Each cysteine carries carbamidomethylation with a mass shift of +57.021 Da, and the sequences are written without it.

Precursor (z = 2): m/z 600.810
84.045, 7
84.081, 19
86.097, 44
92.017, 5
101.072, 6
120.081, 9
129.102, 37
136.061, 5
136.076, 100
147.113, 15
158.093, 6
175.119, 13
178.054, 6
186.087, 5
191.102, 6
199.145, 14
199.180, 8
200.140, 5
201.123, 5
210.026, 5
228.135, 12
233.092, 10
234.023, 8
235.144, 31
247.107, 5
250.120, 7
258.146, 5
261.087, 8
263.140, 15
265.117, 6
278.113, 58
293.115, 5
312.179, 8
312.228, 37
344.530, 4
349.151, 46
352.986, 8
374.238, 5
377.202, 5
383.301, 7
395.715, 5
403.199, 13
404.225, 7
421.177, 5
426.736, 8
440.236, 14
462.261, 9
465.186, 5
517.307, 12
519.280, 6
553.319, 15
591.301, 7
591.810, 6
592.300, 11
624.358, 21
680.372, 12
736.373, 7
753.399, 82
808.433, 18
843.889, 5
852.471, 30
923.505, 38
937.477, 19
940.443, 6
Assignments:
- y1 +R, 175.119
- y2 +H, 312.179
- y3 +Q, 440.236
- y4 +I, 553.319
- y5 +A, 624.358
- y6 +E, 753.399
- y6^2, 377.202
- y7 +V, 852.471
- y7^2, 426.736
- y8 +A, 923.505
- y8^2, 462.261
- y9^2 +N, 519.280
- b2 +YN, 278.113
- b3 +A, 349.151
- y1-NH3, 158.093
- y6-NH3, 736.373
- b2-NH3, 261.087
- a2, 250.120
- precursor-H2O^2, 591.810
- precursor-NH3^2, 592.300
- int. NA, 186.087
- imm(E-H2O), 84.045
- imm(L/I), 86.097
- imm(Q), 101.072
- imm(Y), 136.076
Interpretation: YNAVEAIQHR
Certainty: secure
Elemental formula: C52H81N17O16
Calculated mass: 1199.6047 Da
Intensity explained: 58%
Protein match: D-alanine aminotransferase (dat, P63511)
Precursor neutral mass: 1199.605 Da
Probable co-eluting peptide: VYEQYIQTR/2 at m/z 600.31, with b2 263.140, y3 404.225, y4 517.307, y5 680.372, y6 808.433, y7 937.477

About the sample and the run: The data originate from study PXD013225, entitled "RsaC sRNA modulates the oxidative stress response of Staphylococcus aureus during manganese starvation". The sample originates from Staphylococcus aureus. Sample details: material: cytoplasmic proteins; method: label-free nanoLC-MS/MS. Enzyme: trypsin.